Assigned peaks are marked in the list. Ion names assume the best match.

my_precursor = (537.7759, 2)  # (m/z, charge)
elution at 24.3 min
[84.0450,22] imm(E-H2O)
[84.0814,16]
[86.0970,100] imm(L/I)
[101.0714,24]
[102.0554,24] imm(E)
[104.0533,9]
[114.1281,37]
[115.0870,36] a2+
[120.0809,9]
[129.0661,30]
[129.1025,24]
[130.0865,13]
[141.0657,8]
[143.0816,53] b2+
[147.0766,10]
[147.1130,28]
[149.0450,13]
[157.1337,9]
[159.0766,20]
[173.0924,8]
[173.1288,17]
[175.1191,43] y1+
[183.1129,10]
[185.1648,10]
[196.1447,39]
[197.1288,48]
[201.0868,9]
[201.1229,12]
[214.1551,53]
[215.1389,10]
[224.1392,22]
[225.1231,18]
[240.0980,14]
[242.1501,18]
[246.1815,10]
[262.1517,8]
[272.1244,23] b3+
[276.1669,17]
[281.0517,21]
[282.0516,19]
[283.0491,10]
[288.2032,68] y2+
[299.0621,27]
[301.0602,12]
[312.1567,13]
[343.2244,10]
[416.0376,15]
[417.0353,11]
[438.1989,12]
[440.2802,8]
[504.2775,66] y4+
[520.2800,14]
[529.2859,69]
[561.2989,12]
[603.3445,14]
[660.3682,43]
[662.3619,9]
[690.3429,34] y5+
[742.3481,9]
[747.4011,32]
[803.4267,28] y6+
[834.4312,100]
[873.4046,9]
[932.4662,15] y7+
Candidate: AAELE(+57.02)TDIR (0.60); else AAELETD(+57.02)IR (0.15)

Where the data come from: Sample source (organism): Homo sapiens. Sample details: treatment: bait: biotinylated LINC00955 RNA probe. Enzymatic digestion was performed using trypsin. Instrument: Q Exactive HF (fragmentation by HCD).